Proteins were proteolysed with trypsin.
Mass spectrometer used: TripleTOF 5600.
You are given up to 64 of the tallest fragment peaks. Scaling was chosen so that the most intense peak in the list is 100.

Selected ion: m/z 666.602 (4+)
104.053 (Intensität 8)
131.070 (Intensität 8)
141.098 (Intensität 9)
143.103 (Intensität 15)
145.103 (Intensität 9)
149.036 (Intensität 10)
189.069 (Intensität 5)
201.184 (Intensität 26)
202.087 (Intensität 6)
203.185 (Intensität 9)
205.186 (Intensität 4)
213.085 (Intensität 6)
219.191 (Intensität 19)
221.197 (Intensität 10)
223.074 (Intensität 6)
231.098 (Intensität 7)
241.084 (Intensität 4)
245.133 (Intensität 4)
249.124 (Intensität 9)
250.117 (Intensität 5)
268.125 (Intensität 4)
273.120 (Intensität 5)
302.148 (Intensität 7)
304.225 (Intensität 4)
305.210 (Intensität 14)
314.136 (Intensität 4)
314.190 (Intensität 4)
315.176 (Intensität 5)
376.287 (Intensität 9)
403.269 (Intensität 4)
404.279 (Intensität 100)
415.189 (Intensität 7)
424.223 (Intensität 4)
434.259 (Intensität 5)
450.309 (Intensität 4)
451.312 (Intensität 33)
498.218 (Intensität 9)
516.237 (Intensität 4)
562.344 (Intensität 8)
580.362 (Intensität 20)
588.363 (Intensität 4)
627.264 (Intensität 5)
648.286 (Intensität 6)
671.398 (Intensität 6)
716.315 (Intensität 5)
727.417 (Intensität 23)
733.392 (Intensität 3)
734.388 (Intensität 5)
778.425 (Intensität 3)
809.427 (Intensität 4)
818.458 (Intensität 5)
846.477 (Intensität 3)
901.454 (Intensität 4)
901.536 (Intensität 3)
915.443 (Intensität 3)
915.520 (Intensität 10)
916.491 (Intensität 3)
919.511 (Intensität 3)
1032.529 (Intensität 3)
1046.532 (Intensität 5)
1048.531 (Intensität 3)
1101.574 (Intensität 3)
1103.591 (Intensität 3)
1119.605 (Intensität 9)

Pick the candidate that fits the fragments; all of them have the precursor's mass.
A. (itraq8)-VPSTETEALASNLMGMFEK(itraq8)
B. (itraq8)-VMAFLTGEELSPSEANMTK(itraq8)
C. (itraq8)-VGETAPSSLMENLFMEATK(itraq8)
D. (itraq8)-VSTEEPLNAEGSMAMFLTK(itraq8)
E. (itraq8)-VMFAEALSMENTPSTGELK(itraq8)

Choice A, (itraq8)-VPSTETEALASNLMGMFEK(itraq8). Matched fragment ions of the b and y series: 10 for A, 2 for B, 2 for C, 2 for D and 2 for E.

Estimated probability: 99%
Peaks accounted for: 404.279: b1, 451.312: y1, 727.417: y3, 580.362: y2, 305.210: whole tag, 1119.605: b8, 376.287: a1, 104.053: immonium M, 562.344: y2-H2O, 231.098: internal-TE, 671.398: b4-H2O, 213.085: internal-TE-H2O, 1046.532: y6, 273.120: internal-ASN, 818.458: b5, 189.069: internal-MG, 245.133: internal-LM, 588.363: b3, 1101.574: b8-H2O, 919.511: b6, 1048.531: b7